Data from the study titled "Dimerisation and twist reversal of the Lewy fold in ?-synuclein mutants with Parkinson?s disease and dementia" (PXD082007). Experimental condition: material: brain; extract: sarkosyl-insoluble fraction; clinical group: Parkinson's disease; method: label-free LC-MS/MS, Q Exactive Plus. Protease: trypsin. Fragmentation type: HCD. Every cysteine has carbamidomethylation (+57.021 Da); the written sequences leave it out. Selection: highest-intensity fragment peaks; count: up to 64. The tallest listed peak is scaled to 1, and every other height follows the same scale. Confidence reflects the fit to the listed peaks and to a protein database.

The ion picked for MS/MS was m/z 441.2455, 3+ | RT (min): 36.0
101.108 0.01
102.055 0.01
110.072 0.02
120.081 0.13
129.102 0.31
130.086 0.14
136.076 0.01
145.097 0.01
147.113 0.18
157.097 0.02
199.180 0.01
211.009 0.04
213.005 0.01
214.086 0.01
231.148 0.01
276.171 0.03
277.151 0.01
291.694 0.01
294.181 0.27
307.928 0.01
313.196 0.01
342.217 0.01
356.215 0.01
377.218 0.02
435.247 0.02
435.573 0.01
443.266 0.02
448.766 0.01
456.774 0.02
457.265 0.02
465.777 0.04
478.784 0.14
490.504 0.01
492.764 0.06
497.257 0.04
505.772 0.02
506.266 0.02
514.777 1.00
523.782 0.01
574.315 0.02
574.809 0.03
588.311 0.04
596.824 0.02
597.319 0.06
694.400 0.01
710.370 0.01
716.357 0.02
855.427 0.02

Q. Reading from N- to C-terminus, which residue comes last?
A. Residue: lysine (K).

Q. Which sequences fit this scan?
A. GVRIRETTDFK
Chance of being right: 99%
Runners-up: none

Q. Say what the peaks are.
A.
101.11 immonium K
102.06 immonium E
120.08 immonium F
129.10 a2
130.09 y1-17
147.11 y1
157.10 b2
276.17 y2-18
277.15 y2-17
291.69 b5^2
294.18 y2
313.20 b3
356.22 b6^2
435.57 precursor-17^3
457.27 b8^2
505.77 b9-18^2
506.27 b9-17^2
514.78 b9^2
574.32 y9-18^2
574.81 y9-17^2
588.31 b10^2
694.40 b6-17